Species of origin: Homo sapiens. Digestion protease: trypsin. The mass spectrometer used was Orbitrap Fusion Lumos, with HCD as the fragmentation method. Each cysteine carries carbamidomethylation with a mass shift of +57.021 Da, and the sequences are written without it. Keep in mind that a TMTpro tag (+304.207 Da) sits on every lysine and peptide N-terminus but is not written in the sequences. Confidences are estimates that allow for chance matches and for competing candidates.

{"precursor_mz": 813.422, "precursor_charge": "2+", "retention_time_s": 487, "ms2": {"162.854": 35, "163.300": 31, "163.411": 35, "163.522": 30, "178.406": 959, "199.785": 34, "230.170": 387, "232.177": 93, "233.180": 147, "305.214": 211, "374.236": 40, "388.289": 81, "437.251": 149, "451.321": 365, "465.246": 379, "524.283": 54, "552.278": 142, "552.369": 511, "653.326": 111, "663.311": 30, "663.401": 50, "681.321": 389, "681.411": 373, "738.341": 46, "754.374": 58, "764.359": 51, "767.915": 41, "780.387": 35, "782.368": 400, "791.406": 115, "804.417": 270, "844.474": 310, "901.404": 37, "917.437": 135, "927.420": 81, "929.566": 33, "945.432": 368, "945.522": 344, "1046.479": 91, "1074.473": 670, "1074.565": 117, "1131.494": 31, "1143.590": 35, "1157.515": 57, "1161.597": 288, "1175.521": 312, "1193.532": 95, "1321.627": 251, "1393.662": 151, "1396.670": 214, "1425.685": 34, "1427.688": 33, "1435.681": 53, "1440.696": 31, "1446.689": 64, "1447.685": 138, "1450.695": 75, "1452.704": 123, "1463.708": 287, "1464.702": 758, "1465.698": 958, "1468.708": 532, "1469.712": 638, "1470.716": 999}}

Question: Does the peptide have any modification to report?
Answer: No, there is none to report.

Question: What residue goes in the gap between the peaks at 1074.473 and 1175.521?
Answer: Taking the difference yields 101.048, in agreement with threonine (T), residue mass 101.048.

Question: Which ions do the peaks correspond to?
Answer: 451.32 is y1 +K; 552.37 is y2 +T; 681.41 is y3 +E; 844.47 is y4 +Y; 945.52 is y5 +T; 1074.57 is y6 +E; 1161.60 is y7 +S; 465.25 is b1 +C; 552.28 is b2 +S; 681.32 is b3 +E; 782.37 is b4 +T; 945.43 is b5 +Y; 1074.47 is b6 +E; 1175.52 is b7 +T; 663.40 is y3-H2O; 1143.59 is y7-H2O; 663.31 is b3-H2O; 764.36 is b4-H2O; 927.42 is b5-H2O; 1157.52 is b7-H2O; 437.25 is a1; 524.28 is a2; 653.33 is a3; 754.37 is a4; 917.44 is a5; 1046.48 is a6; 804.42 is precursor-H2O++; 305.21 is tag ion

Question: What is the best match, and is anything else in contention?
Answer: CSETYETK
Certainty: 99%
Other candidates: none in contention